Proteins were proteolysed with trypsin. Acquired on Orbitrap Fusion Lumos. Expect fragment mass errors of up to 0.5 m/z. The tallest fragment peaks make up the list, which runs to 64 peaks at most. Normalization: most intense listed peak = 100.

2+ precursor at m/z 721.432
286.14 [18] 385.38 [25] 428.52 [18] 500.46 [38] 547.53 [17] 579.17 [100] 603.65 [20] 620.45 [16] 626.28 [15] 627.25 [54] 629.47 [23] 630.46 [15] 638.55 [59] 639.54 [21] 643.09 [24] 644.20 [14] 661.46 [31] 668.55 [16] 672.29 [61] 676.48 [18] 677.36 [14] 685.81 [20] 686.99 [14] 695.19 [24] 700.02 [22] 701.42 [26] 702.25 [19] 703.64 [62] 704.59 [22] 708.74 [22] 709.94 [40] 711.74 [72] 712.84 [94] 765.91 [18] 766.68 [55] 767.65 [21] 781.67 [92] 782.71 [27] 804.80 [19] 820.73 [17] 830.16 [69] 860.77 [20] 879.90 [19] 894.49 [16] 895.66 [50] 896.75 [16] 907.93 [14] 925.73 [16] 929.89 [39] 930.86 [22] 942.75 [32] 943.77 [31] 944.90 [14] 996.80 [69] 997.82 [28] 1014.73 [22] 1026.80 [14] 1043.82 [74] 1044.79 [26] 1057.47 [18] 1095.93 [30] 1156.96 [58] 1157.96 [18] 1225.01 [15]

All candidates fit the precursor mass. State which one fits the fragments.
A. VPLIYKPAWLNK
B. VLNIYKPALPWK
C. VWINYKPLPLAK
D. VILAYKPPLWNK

C, that is, VWINYKPLPLAK. Matched b and y ions by option: 2 for A, 3 for B, 13 for C and 1 for D.

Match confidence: confident, 99%
Fragment annotation: 428.52: y4, 638.55: y6, 766.68: y7, 929.89: y8, 1043.82: y9, 1156.96: y10, 579.17: y10^2, 672.29: y11^2, 676.48: b5, 1014.73: b8, 1225.01: b10, 1026.80: y9-NH3, 712.84: precursor-H2O^2, 639.54: y6 M+1, 767.65: y7 M+1, 930.86: y8 M+1, 1044.79: y9 M+1, 1157.96: y10 M+1